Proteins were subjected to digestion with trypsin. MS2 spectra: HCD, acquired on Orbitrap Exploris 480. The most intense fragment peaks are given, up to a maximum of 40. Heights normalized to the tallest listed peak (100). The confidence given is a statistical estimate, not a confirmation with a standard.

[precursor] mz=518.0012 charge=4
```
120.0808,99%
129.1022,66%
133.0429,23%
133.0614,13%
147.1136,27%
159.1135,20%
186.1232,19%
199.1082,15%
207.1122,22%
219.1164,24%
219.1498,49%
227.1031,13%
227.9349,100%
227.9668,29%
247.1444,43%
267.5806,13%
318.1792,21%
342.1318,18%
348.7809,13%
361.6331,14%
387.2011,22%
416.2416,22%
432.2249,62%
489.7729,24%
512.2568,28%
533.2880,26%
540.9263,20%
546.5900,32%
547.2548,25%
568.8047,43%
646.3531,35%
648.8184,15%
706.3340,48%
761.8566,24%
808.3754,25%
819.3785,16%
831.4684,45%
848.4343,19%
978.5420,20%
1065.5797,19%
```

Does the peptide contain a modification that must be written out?
Yes, the peptide carries carbamidomethylation on C8.

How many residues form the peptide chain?
Peptide length = 19 residues.

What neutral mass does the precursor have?
2067.976 Da, which is the difference m/z − 1.00728 multiplied by 4.

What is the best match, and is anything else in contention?
#1 VFANPEDC[+57.0215]ASFGKGENAKK: 99%

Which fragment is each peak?
120.08,immonium F
129.10,y1-H2O
133.04,immonium C(cam)
147.11,y1
186.12,int GK
199.11,int PE-CO
219.15,a2
227.10,int PE
247.14,b2
318.18,b3
342.13,int PED
416.24,y8²⁺
432.22,b4
489.77,y9²⁺
512.26,b5-NH3
533.29,y10²⁺
546.59,y15³⁺
568.80,y11²⁺
646.35,y6
648.82,y12²⁺
706.33,y13²⁺
761.86,y14-H2O²⁺
819.38,y15²⁺
831.47,y8
978.54,y9
1065.58,y10

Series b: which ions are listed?
b2, b3 and b4.

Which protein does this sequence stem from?
Microsomal glutathione S-transferase 1 (Mgst1, G5BV57, Heterocephalus glaber), residues 40 to 58.